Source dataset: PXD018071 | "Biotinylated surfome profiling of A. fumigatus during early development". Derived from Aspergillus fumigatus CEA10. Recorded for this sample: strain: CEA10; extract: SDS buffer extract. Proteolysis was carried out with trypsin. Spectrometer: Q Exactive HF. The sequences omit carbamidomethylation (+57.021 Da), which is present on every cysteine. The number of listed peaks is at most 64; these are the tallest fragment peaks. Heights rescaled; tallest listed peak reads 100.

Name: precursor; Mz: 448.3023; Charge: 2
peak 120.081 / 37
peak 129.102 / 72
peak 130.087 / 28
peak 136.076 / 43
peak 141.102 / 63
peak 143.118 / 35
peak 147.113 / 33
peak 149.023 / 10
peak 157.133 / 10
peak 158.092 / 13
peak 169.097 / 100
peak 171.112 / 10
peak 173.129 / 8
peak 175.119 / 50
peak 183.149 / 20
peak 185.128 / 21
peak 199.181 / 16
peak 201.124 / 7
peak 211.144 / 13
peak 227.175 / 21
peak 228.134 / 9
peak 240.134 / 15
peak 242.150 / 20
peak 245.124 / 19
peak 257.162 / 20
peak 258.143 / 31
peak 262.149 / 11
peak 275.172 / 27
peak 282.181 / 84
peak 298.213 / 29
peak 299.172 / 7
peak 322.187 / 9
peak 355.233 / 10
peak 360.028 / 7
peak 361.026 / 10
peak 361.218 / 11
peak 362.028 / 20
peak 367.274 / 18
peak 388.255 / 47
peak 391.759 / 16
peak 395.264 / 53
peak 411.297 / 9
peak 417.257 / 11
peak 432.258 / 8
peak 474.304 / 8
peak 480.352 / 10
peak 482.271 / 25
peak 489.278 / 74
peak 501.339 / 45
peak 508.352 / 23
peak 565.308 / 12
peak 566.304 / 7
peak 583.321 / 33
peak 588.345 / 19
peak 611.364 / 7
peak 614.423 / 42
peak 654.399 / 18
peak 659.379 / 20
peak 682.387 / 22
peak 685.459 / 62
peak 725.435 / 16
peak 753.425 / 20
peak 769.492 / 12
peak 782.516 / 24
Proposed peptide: IPAIILQK
Probability: 0.99
Mods: none
Molecular formula: C43H78N10O10
Monoisotopic mass: 894.5902 Da
Mass error: -0.2 ppm
Bonds covered: 7 of 7
Protein match: NADH-ubiquinone oxidoreductase chain 2 (AFUD_m0530, H9CJT9)
Order not shown by the fragments: none
Peaks accounted for: y1 = 147.11; y2 = 275.17; y3 = 388.26; y4 = 501.34; y5 = 614.42; y6 = 685.46; y7 = 782.52; y7++ = 391.76; b2 = 211.14; b3 = 282.18; b4 = 395.26; b5 = 508.35; y1-H2O = 129.10; y1-NH3 = 130.09; y2-H2O = 257.16; y2-NH3 = 258.14; a2 = 183.15; a5 = 480.35; internal AII = 298.21; internal ILQ = 355.23; internal AIIL = 411.30
Apparently also in the isolation window: RPLDTVAVGAVSR, 3+, precursor 447.59. Ions: y1 = 175.12; y2 = 262.15; y3 = 361.22; y4 = 432.26; b4 = 482.27; y5 = 489.28; b5 = 583.32; y6 = 588.35; y7 = 659.38; b6 = 682.39; b7 = 753.43